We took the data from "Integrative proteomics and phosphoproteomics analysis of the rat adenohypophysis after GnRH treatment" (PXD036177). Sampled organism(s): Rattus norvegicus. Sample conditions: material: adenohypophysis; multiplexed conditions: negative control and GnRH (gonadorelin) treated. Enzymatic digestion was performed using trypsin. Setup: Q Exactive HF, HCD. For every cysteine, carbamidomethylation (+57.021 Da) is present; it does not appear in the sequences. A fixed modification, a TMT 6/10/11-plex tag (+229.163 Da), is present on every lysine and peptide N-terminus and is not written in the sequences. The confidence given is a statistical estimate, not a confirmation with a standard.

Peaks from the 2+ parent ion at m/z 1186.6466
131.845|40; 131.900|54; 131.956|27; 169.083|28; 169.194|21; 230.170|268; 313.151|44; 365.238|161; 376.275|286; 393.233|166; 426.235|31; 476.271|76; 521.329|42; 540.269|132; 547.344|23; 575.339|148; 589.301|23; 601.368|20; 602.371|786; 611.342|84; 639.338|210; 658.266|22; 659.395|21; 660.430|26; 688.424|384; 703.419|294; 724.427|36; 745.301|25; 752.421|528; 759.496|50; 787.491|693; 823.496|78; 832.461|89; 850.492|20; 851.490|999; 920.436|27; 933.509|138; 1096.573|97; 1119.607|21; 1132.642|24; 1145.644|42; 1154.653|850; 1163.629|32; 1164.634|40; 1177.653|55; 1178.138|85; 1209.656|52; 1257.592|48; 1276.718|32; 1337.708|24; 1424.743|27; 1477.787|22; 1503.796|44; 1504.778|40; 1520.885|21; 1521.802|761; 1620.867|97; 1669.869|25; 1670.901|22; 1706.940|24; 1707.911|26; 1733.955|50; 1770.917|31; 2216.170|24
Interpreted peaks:
- y1 +K, 376.275
- y3 +PE, 602.371
- y4 +T, 703.419
- y5 +E, 832.461
- y6 +T, 933.509
- y7 +Y, 1096.573
- y8 +L, 1209.656
- y9 +Q, 1337.708
- y10 +S, 1424.743
- y11 +P, 1521.802
- y12 +V, 1620.867
- y13 +L, 1733.955
- b1 +Y, 393.233
- b2 +M(+15.99), 540.269
- b3 +V, 639.338
- b4 +L, 752.421
- b5 +V, 851.490
- b8 +PSQ, 1163.629
- b9 +L, 1276.718
- b12 +YTE, 1669.869
- b13 +T, 1770.917
- y11-H2O, 1503.796
- y11-NH3, 1504.778
- b2-CH4SO, 476.271
- b3-CH4SO, 575.339
- b4-CH4SO, 688.424
- b5-CH4SO, 787.491
- a1, 365.238
- a3, 611.342
- a4, 724.427
- a5, 823.496
- p-NH3++, 1178.138
- internal PSQ, 313.151
- internal PSQL, 426.235
- internal PSQLY, 589.301
- intact tag, 230.170
- b8 M+1, 1164.634
Suggested sequence: YM(+15.99)VLVPSQLYTETPEK
Estimated confidence: 0.99
Calculated mass: 2371.2751 Da
Precursor error: +1.5 ppm
Bond coverage: 14 of 15
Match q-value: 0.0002
Measured neutral mass: 2371.279 Da
Order not shown by the fragments: P14-E15